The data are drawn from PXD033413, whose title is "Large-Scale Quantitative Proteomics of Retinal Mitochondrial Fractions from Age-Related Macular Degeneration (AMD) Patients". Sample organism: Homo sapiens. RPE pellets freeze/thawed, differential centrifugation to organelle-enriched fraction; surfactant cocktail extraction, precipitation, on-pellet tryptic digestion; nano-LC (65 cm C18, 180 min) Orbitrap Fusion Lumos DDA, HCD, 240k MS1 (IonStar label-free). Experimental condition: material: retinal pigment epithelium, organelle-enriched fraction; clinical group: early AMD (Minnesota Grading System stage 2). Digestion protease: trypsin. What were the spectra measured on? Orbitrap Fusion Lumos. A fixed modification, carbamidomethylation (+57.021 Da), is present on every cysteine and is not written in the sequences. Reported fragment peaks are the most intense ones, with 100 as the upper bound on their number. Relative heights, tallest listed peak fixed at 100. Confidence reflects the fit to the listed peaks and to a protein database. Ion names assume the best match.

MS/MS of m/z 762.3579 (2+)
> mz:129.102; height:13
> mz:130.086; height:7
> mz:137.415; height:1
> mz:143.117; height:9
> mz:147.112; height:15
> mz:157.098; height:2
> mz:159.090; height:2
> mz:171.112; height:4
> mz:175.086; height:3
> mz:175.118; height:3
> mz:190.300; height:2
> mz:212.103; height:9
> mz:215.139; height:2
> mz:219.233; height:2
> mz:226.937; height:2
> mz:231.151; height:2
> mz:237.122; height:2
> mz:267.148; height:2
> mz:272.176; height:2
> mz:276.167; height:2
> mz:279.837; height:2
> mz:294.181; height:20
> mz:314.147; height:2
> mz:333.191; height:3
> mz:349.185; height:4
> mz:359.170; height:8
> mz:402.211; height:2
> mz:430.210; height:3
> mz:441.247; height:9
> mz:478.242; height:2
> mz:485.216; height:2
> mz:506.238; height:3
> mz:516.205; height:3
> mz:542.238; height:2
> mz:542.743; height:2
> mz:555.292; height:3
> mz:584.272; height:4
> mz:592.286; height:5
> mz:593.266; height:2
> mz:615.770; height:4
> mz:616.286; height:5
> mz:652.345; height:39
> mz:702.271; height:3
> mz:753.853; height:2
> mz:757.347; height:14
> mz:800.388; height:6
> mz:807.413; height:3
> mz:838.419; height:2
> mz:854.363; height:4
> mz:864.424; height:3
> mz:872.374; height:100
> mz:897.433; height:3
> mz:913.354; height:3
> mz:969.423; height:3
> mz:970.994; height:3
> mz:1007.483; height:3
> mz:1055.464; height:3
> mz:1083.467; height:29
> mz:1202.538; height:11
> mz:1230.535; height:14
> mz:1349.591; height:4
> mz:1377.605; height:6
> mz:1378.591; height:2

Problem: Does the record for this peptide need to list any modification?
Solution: No modification to report.

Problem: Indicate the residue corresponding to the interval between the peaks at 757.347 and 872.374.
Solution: A residue mass of 115.027, that of aspartate (D), matches the observed gap of 115.027.

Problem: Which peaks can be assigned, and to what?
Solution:
y1-H2O 129.102
y1-NH3 130.086
a2 143.117
y1 147.112
b2 171.112
internal PN 212.103
y2 294.181
internal PNF 359.170
y3 441.247
b9++ 485.216
internal PNFF 506.238
internal DRED 516.205
b10++ 542.238
b10++ iso1 542.743
y4 555.292
y9++ 584.272
b11++ 615.770
y5 652.345
p-NH3++ 753.853
b7 757.347
b8-H2O 854.363
b8 872.374
b9 969.423
b10 1083.467
a11 1202.538
b11 1230.535
b12 1377.605

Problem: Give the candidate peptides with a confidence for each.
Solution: {"AVADREDDPNFFK": 0.99}

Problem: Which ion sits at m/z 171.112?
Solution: m/z 171.112: b2, the first 2 residues (AV), charge 1+.